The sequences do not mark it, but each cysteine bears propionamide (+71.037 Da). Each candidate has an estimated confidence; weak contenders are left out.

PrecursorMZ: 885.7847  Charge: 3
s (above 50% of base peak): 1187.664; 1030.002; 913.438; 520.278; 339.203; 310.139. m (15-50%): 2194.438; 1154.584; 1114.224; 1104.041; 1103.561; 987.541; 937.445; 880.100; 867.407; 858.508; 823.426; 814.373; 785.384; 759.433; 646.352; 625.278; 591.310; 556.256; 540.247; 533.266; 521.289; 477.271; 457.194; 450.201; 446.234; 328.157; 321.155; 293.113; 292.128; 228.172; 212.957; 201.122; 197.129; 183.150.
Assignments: 328.16: b(3), 446.23: y(4), 457.19: int PTEE, 533.27: y(5), 540.25: b(5)-18, 556.26: int PTEEV, 646.35: y(6), 759.43: y(7), 814.37: b(7), 823.43: y(15)^2, 858.51: y(8), 880.10: p-17^3, 913.44: b(8), 987.54: y(9), 1187.66: y(11)
Shortlist:
- AQQETQQVPTEEVSLEVLLSNGQK: probable, 90%
PTMs: none
Calculated monoisotopic mass: 2654.3399 Da
Precursor mass error: -2.9 ppm
Share of listed intensity explained: 37%
Bond coverage: 11 of 23
Protein: Sorting nexin-17 (SNX17, Q5EA77)
Position in protein: 105-128
Neutral mass: 2654.332 Da
Residues the ladder does not order: A1-Q3, E4-Q7, T10-V13, S14-L15, N21-K24

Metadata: organism=Bos taurus. Experimental condition: strain: German Holstein; material: kidney cortex and medulla; medium: total mixed ration, 15% crude protein. Enzymatic digestion was performed using trypsin. The spectra were recorded on Q Exactive HF.